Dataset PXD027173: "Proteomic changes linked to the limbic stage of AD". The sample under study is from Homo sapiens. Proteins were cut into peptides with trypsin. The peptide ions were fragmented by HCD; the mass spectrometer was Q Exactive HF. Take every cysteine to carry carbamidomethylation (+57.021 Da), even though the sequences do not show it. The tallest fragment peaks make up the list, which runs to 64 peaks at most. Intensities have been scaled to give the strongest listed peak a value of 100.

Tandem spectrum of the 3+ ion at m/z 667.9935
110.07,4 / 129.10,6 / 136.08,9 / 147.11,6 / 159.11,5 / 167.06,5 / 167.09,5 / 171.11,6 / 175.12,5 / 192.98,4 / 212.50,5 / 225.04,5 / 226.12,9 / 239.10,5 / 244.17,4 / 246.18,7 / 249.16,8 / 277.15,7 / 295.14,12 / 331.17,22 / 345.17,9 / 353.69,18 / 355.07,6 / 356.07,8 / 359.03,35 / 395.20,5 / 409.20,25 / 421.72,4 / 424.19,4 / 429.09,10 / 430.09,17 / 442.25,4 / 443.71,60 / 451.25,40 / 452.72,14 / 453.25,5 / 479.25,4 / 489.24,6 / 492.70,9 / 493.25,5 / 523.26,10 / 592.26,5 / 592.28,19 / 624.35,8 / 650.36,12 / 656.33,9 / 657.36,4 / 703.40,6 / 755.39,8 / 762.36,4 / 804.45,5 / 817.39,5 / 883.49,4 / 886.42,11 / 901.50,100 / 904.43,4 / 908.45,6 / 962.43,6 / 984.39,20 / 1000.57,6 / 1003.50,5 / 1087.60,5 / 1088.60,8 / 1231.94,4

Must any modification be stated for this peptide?
Yes, phosphorylation on S6.

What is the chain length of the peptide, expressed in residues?
Peptide length = 18 residues.

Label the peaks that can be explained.
y(1) +K = 147.11 | y(2) +V = 246.18 | y(6) = 703.40 | y(7) +T = 804.45 | y(8) +P = 901.50 | y(8)++ = 451.25 | y(9) +V = 1000.57 | y(10) +S = 1087.60 | b(4) = 424.19 | b(5) +V = 523.26 | y(1)-H2O = 129.10 | y(8)-H2O = 883.49 | y(8)-H2O++ = 442.25 | b(6)-H3PO4 = 592.28 | b(7)-H3PO4++ = 345.17 | b(8)-H3PO4 = 817.39 | b(8)-H3PO4++ = 409.20 | b(9)-H2O = 984.39 | b(9)-H3PO4++ = 452.72 | b(9)-H2O++ = 492.70 | b(10)-H3PO4 = 1003.50 | a(2) = 167.09 | internal-PQ = 226.12 | internal-PTTNLE = 656.33 | imm(H) = 110.07

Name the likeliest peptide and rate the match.
1. HGQTVS(ph)PQSVPTTNLEVK (high, 99%)

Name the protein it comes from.
Electroneutral sodium bicarbonate exchanger 1 (SLC4A8, Q2Y0W8), residues 254 to 271.

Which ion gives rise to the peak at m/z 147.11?
The peak at m/z 147.11 is y(1): the last residue (K), charge 1+.

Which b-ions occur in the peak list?
b4 and b5.